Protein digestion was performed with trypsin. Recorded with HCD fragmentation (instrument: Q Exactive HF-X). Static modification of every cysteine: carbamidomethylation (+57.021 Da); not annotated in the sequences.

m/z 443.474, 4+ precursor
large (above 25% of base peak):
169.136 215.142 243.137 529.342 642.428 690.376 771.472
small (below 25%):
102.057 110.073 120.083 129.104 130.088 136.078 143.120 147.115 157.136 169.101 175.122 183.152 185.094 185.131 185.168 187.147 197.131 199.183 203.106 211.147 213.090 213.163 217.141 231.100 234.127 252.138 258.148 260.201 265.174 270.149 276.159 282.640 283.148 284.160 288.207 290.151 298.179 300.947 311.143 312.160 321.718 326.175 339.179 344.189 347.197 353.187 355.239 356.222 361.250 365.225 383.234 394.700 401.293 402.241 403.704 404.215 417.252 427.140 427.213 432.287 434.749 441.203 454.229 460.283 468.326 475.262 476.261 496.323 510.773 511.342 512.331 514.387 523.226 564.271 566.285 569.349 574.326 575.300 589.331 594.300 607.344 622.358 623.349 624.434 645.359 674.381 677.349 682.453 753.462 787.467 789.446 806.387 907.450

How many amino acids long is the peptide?
Peptide length = 14 residues.

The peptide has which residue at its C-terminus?
R, arginine.

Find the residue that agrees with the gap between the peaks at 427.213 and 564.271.
Gap of 137.058 observed, consistent with residue mass 137.059 for histidine (H).

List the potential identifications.
YFPDVEITELHHDR, probability 0.99

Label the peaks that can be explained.
454.23 is y7++, 136.08 is imm Y, 102.06 is imm E, 283.15 is a2, 427.21 is y3, 564.27 is y4, 120.08 is imm F, 175.12 is y1, 510.77 is y8++, 311.14 is b2, 282.64 is y4++, 110.07 is imm H, 566.29 is y9-H2O++, 339.18 is y5++, 290.15 is y2, 907.45 is y7, 394.70 is y6-H2O++, 575.30 is y9++, 403.70 is y6++, 523.23 is b4

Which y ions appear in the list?
y1, y2, y3, y4, y5, y6, y7, y8 and y9.